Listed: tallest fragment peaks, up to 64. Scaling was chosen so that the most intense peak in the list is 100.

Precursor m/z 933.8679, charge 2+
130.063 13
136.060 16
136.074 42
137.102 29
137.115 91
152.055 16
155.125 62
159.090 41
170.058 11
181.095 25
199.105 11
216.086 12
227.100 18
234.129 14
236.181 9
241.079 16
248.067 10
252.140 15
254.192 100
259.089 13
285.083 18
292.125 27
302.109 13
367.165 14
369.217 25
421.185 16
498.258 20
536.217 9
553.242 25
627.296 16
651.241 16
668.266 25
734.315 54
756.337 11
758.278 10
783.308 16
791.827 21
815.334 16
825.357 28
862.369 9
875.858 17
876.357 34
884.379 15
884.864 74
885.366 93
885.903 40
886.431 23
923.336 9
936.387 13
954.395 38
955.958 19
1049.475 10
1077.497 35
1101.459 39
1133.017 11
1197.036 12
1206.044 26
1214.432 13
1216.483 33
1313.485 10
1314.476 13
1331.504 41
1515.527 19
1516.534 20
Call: WDK(+8.01)DDFES(+79.97)EEEDVK(+8.01) [99%]
Formula: C64[13C]12H108N13[15N]4O35P
Error: -0.2 ppm
Share of listed intensity explained: 60%
Cleavages seen: 11 of 13
Protein match: E3 ubiquitin-protein ligase RBBP6 (RBBP6, Q7Z6E9)
Position in protein: 1321-1334
Observed mass: 1865.721 Da
Order not fixed by the main ion series: W1-D2, K3-D4
Labelled peaks:
130.063 13 ?
136.060 16 ?
136.074 42 ?
137.102 29 ?
137.115 91 y1-18
152.055 16 ?
155.125 62 y1
159.090 41 immonium W
170.058 11 ?
181.095 25 ?
199.105 11 ?
216.086 12 ?
227.100 18 ?
234.129 14 ?
236.181 9 y2-18
241.079 16 int(EE-18)
248.067 10 ?
252.140 15 int(DK(+8.01))
254.192 100 y2
259.089 13 int(EE)
285.083 18 ?
292.125 27 ?
302.109 13 b2
367.165 14 int(DK(+8.01)D)
369.217 25 y3
421.185 16 ?
498.258 20 y4
536.217 9 b4-17
553.242 25 b4
627.296 16 y5
651.241 16 b5-17
668.266 25 b5
734.315 54 y12-98^2+
756.337 11 y6
758.278 10 b12-98^2+
783.308 16 y12^2+
791.827 21 y13-98^2+
815.334 16 b6
825.357 28 y7-98
862.369 9 ?
875.858 17 ?
876.357 34 ?
884.379 15 ?
884.864 74 p-98^2+
885.366 93 p-98^2+ iso1
885.903 40 ?
886.431 23 ?
923.336 9 y7
936.387 13 ?
954.395 38 y8-98
955.958 19 ?
1049.475 10 ?
1077.497 35 ?
1101.459 39 y9-98
1133.017 11 ?
1197.036 12 ?
1206.044 26 ?
1214.432 13 ?
1216.483 33 y10-98
1313.485 10 ?
1314.476 13 y10
1331.504 41 ?
1515.527 19 ?
1516.534 20 ?

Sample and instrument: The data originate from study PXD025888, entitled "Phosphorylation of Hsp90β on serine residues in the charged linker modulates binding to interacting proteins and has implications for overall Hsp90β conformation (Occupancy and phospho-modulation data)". The sample under study is from Homo sapiens. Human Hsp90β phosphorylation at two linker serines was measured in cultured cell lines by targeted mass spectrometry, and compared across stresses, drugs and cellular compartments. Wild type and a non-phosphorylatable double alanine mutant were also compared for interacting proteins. Spectra were acquired on Orbitrap Fusion.